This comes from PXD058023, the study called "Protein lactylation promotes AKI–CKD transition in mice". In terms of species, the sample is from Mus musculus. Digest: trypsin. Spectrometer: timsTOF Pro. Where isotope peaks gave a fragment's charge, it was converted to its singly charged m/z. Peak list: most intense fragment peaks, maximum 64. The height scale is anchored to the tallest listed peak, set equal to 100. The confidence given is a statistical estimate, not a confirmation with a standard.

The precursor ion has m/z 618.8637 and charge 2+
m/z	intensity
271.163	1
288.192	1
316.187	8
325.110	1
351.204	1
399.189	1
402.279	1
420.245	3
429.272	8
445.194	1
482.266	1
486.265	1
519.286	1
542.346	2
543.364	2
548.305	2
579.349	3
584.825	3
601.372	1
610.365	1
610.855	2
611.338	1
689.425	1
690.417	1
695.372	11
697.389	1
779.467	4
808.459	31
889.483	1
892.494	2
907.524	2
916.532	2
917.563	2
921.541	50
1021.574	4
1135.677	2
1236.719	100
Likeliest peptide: TK(+86.04)IIFQVSSK
Confidence: 90%
Modifications: hydroxyisobutyrylation on K2; Calculated mass: 1235.7125 Da; Precursor mass error: +0.2 ppm; Intensity explained: 83%; Bond coverage: 6 of 9; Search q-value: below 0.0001; Precursor neutral mass: 1235.713 Da; Order not shown by the fragments: V7-K10
Annotated peaks:
271.163	1	n/a
288.192	1	a2
316.187	8	b2
325.110	1	n/a
351.204	1	n/a
399.189	1	n/a
402.279	1	n/a
420.245	3	y4
429.272	8	b3
445.194	1	n/a
482.266	1	n/a
486.265	1	n/a
519.286	1	n/a
542.346	2	n/a
543.364	2	n/a
548.305	2	y5
579.349	3	n/a
584.825	3	n/a
601.372	1	n/a
610.365	1	n/a
610.855	2	n/a
611.338	1	n/a
689.425	1	b5
690.417	1	n/a
695.372	11	y6
697.389	1	n/a
779.467	4	n/a
808.459	31	y7
889.483	1	n/a
892.494	2	n/a
907.524	2	n/a
916.532	2	n/a
917.563	2	n/a
921.541	50	y8
1021.574	4	n/a
1135.677	2	y9
1236.719	100	precursor